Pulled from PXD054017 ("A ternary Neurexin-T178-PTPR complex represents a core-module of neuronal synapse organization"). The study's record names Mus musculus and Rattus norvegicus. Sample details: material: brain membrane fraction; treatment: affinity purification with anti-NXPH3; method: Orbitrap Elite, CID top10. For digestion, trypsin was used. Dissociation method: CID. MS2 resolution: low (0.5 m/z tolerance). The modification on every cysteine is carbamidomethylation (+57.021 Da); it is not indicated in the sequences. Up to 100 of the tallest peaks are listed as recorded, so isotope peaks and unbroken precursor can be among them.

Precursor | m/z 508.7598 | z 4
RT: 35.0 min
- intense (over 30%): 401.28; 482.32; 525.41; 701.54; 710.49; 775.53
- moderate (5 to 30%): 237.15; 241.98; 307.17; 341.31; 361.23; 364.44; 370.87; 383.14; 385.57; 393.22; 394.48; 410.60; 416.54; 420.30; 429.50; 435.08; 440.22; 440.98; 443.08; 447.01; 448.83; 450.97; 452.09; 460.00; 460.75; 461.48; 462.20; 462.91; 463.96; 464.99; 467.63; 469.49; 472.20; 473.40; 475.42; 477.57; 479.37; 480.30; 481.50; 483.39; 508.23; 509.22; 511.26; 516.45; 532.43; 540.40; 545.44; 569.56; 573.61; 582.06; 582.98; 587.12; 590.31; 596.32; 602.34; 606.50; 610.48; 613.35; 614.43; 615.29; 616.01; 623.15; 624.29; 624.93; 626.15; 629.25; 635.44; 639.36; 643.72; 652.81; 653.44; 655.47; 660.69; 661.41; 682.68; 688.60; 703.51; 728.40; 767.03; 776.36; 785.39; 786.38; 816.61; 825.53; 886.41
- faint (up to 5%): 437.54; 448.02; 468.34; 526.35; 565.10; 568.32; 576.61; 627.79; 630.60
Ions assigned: 482.32 [y4] | 613.35 [y5] | 728.40 [y6] | 785.39 [y7] | 886.41 [y8] | 460.75 [b7(2+)] | 525.41 [b8(2+)] | 624.29 [b10(2+)] | 652.81 [b11(2+)] | 710.49 [b12(2+)] | 775.53 [b13(2+)] | 825.53 [b14(2+)] | 516.45 [b8-H2O(2+)] | 701.54 [b12-H2O(2+)] | 383.14 [y3 or b9(3+)] | 596.32 [y5-NH3 or b15(3+)] | 483.39 [y4+i] | 614.43 [y5+i] | 786.38 [y7+i]
Matches: {"RPHRPFEEPTGN(deam)MVHVK": "very high"}
Modifications: deamidation on N12
Calculated mass: 2031.0109 Da
Backbone bonds with an ion: 8 of 16
Measured neutral mass: 2031.010 Da